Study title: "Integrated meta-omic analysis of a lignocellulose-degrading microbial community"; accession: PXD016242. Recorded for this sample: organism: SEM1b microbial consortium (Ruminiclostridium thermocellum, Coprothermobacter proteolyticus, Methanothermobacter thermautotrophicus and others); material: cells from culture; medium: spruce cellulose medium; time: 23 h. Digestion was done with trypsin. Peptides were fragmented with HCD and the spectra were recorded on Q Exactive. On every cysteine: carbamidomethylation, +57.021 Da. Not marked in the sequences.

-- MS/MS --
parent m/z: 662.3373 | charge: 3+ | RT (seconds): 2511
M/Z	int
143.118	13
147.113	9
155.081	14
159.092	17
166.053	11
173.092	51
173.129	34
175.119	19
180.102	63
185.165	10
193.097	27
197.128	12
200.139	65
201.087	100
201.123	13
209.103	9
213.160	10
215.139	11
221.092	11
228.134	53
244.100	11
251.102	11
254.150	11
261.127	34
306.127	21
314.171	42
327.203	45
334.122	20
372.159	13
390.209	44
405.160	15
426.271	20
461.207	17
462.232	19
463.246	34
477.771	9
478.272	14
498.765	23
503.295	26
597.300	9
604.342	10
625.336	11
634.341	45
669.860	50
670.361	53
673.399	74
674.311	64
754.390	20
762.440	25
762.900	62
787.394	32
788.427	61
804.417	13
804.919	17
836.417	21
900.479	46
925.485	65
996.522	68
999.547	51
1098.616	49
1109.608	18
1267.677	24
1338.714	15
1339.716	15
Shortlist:
- AEIM[Oxidation]WAGTIAHN[Deamidated]GLLGTGR 99%
Calculated monoisotopic mass: 1983.9836 Da; Precursor error: +3.2 ppm; Share of listed intensity explained: 59%; Backbone bonds with an ion: 13 of 18; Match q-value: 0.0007; Protein match: Iron-containing alcohol dehydrogenase (Cthe_0101, A3DBL3); Protein positions: 242-260; Neutral mass: 1983.990 Da; Residues whose order the peaks leave open: A1-E2, G7-T8, G13-L14, G16-G18
Annotated peaks: y1 = 175.119; y4 = 390.209; y5 = 503.295; y7 = 673.399; y8 = 788.427; y9 = 925.485; y9++ = 463.246; y10 = 996.522; y10++ = 498.765; y11 = 1109.608; y13 = 1267.677; y13++ = 634.341; y14 = 1338.714; y14++ = 669.860; y15++ = 762.900; y16++ = 836.417; b2 = 201.087; b3 = 314.171; b4 = 461.207; y13-H2O++ = 625.336; y15-NH3++ = 754.390; y16-CH4SO++ = 804.417; a2 = 173.092; internal-TI-H2O = 197.128; internal-AH = 209.103; internal-TI = 215.139; internal-IM[Oxidation] = 261.127; internal-M[Oxidation]W-CO = 306.127; internal-M[Oxidation]W = 334.122; internal-M[Oxidation]WA = 405.160; Imm-W = 159.092; y14++ isotope = 670.361; y16-CH4SO++ isotope = 804.919; y14 isotope = 1339.716